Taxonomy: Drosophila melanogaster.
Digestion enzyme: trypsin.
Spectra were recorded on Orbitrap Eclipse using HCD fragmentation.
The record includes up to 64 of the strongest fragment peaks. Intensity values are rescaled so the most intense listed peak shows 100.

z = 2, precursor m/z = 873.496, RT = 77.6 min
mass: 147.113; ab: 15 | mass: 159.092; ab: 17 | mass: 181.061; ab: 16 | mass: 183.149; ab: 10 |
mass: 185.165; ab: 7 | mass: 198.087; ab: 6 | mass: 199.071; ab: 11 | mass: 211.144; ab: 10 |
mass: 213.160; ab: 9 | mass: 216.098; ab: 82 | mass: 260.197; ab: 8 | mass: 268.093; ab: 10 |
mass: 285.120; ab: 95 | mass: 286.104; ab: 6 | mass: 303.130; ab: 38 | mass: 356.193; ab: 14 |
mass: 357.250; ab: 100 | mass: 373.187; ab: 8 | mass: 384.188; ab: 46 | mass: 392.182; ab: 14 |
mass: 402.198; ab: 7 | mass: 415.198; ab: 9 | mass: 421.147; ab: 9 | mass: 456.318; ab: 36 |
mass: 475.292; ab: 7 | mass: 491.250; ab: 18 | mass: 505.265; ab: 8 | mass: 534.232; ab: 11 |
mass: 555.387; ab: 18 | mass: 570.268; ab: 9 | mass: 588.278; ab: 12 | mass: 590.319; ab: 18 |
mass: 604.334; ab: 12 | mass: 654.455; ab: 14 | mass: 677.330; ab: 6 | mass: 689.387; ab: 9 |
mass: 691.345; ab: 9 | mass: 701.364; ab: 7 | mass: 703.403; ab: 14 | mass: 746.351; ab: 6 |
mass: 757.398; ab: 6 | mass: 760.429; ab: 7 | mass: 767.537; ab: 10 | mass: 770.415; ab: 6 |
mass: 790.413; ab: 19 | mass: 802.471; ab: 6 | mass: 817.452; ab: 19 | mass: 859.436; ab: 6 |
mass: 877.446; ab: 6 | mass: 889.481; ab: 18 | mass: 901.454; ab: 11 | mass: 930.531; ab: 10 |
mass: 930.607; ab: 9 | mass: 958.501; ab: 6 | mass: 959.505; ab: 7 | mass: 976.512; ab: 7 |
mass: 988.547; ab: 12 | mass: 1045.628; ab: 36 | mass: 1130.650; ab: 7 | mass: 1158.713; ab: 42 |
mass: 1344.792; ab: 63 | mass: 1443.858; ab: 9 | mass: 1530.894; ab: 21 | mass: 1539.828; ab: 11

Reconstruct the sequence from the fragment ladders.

The precursor sits at m/z 873.496 with charge 2+, so the neutral mass is 1744.977 Da.

y series | from C-terminus | start H2O + H+ (19.018):
y1 147.113: +128.095 = K
y2 260.197: +113.084 = L/I
y3 357.250: +97.053 = P
y4 456.318: +99.068 = V
y5 555.387: +99.069 = V
y6 654.455: +99.068 = V
y7 767.537: +113.082 = L/I
y8 930.607: +163.070 = Y
y9 1045.628: +115.021 = D
y10 1158.713: +113.085 = L/I
y11 1344.792: +186.079 = W
y12 1443.858: +99.066 = V
y13 1530.894: +87.036 = S
Last y ion to whole peptide (MH+): 215.09 = a gap that may be N + T, or Q + S (this step gives no order)

b fragments, read from the N-terminus, starting with one proton (1.007):
b2 216.098: +215.091 = a gap that may be N + T, or Q + S (this step gives no order)
b3 303.130: +87.032 = S
b4 402.198: +99.068 = V
b5 588.278: +186.080 = W
b6 701.364: +113.086 = L/I

Result: <gap 215.091>SVWLDYLVVVPLK, incomplete where a mass is shown. Mass does not tell L from I, so L stands for either.

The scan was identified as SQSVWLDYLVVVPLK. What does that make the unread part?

SQ accounts for the 215.091 gap (calc. 215.091).
Its calculated mass is 1744.976 Da, and the precursor gives 1744.977.

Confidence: near certain, 99%
Peak annotations:
* 147.113 = y_1
* 260.197 = y_2
* 357.250 = y_3
* 456.318 = y_4
* 555.387 = y_5
* 654.455 = y_6
* 767.537 = y_7
* 930.607 = y_8
* 1045.628 = y_9
* 1158.713 = y_10
* 1344.792 = y_11
* 1443.858 = y_12
* 1530.894 = y_13
* 216.098 = b_2
* 303.130 = b_3
* 402.198 = b_4
* 588.278 = b_5
* 701.364 = b_6
* 198.087 = b_2-18
* 199.071 = b_2-17
* 285.120 = b_3-18
* 286.104 = b_3-17
* 384.188 = b_4-18
* 570.268 = b_5-18
* 183.149 = int PL-28
* 185.165 = int LV-28
* 211.144 = int PL
* 213.160 = int LV
* 373.187 = int SVW
* 392.182 = int LDY
* 415.198 = int WLD
* 475.292 = int YLVV
* 491.250 = int DYLV
* 505.265 = int LDYL
* 159.092 = immonium W